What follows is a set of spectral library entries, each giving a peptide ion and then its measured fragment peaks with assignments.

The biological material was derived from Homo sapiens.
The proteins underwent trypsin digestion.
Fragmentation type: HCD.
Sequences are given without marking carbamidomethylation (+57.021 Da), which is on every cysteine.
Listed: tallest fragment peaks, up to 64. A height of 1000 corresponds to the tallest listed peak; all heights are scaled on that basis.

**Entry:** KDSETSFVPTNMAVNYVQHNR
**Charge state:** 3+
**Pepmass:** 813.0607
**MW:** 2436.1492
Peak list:
(120.081, 90) imm F
(129.102, 67)
(136.077, 62) imm Y
(146.853, 40)
(148.515, 34)
(160.904, 38)
(164.971, 44)
(175.120, 62) y(1)
(181.097, 65)
(191.682, 36)
(199.937, 40)
(208.386, 50)
(242.454, 47)
(244.130, 58) b(2)
(284.009, 69)
(289.162, 75) y(2)
(295.141, 85)
(300.123, 52)
(313.026, 205)
(313.152, 254) b(3)-H2O
(326.027, 55)
(358.417, 54)
(426.223, 110) y(3)
(434.843, 115)
(444.194, 95) internal PTNM
(554.283, 280) y(4)
(555.272, 62)
(653.353, 262) y(5)
(669.308, 87) b(12)++
(772.376, 115) y(13)++
(784.469, 1000)
(785.289, 122)
(795.346, 166) b(7)
(816.414, 340) y(6)
(874.201, 73)
(894.425, 515) b(8)
(930.456, 616) y(7)
(1029.511, 421) y(8)
(1030.536, 188)
(1100.563, 301) y(9)
(1543.761, 82) y(13)
(1739.880, 72)
(1836.752, 74)
(2362.361, 76)
(2383.886, 85)
//
Probability correct: 99%